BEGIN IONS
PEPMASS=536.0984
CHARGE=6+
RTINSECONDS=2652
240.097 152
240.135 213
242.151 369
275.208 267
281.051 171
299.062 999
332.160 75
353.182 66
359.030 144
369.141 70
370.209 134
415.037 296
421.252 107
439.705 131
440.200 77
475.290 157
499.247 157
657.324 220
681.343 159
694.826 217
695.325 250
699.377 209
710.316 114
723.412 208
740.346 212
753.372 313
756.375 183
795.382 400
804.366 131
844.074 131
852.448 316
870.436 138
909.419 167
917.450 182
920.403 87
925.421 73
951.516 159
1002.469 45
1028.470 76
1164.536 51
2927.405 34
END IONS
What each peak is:
mz,ion
275.208,y2
475.290,y4
723.412,y6
852.448,y7
951.516,y8
756.375,y13 2+
242.151,b2
370.209,b3
499.247,b4
917.450,b8
1002.469,b18 2+
353.182,b3-NH3
332.160,int SPF
Best match: LQQESPFSFHGNKAEDTSEKVEFTAEKK
How sure: 90%
Chemical formula: C141H215N37O49; Mass error: -0.1 ppm; Intensity explained: 30%; Backbone bonds with an ion: 11 of 27; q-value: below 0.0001; Protein: Nuclear pore complex protein Nup50 (Nup50, Q9JIH2); Location: 230-257; Organism: Mus musculus; Stretches of unproven order: L1-Q2, S5-S8, F9-E15, D16-S18, E19-K20, F23-T24, A25-E26

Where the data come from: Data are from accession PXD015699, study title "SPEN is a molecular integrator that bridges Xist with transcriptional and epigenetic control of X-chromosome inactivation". Source species: Mus musculus. The sample: material: nuclear extract; extract: GFP-trap immunoprecipitate. The peptides result from digestion with trypsin. Tandem mass spectra were obtained on Q Exactive HF-X by means of HCD fragmentation.